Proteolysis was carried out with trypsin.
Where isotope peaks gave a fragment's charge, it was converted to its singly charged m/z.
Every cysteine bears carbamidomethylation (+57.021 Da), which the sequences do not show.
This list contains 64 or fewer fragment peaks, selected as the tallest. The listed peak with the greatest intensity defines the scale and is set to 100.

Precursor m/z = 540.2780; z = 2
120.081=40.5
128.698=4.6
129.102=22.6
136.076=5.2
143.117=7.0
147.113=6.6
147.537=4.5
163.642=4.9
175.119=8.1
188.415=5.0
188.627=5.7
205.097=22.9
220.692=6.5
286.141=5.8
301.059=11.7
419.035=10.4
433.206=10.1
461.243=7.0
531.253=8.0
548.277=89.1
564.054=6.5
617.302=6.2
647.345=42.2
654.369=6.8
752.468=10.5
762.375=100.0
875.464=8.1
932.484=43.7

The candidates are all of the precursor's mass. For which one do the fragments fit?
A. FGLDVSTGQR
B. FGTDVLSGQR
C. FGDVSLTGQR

Option A. b and y ions matched: 9 for A, 4 for B and 5 for C.

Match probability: 99%
What each peak is:
- 120.081: immonium F
- 175.119: y1
- 205.097: b2
- 286.141: int GLD
- 433.206: b4
- 461.243: y4
- 531.253: y5-NH3
- 548.277: y5
- 647.345: y6
- 762.375: y7
- 875.464: y8
- 932.484: y9